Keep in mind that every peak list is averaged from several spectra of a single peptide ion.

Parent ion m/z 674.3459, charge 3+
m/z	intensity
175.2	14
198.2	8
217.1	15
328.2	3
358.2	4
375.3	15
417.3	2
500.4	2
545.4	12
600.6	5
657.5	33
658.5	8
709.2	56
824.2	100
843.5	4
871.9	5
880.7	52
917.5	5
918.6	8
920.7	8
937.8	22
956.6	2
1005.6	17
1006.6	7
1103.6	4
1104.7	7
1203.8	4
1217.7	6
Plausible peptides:
1. M(ox)NIDDGRVVSNFIAQAVR	99%
Mods: oxidation on M1
Theoretical neutral mass: 2020.0160 Da
Explained intensity: 87%
Order not fixed by the main ion series: G6-R7, I13-V17
Peak labels:
175.2	14	y1
198.2	8	n/a
217.1	15	n/a
328.2	3	y3-NH3
358.2	4	b3-NH3
375.3	15	b3
417.3	2	n/a
500.4	2	n/a
545.4	12	n/a
600.6	5	b11-H2O++
657.5	33	y6
658.5	8	y6 isotope
709.2	56	y13++
824.2	100	y15++
843.5	4	n/a
871.9	5	n/a
880.7	52	y16++
917.5	5	b8
918.6	8	y8
920.7	8	n/a
937.8	22	y17++
956.6	2	n/a
1005.6	17	y9
1006.6	7	y9 isotope
1103.6	4	b10
1104.7	7	y10
1203.8	4	y11
1217.7	6	b11

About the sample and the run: The sample was sourced from Zea mays. Fragmentation type: HCD. Expect fragment mass errors of up to 0.5 m/z.